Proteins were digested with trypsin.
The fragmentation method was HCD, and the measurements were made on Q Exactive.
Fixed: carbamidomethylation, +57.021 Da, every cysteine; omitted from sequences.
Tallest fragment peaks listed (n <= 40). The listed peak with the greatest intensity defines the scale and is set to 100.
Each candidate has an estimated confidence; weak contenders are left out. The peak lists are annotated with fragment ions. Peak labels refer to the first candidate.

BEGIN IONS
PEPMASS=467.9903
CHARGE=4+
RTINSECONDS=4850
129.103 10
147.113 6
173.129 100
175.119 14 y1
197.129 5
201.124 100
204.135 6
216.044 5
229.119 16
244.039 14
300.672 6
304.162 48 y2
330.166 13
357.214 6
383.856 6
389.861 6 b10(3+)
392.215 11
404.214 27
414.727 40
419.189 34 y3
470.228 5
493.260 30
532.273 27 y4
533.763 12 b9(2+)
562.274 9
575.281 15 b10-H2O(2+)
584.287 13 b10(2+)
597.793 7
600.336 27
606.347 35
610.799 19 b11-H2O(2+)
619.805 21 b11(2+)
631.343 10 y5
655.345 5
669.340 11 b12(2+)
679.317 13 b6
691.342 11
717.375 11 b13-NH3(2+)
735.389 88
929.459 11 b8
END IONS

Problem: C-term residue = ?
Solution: Arginine (R)

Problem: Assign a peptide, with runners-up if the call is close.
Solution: [-17.0265]-QRPQADIHHTAVIDER [0.99]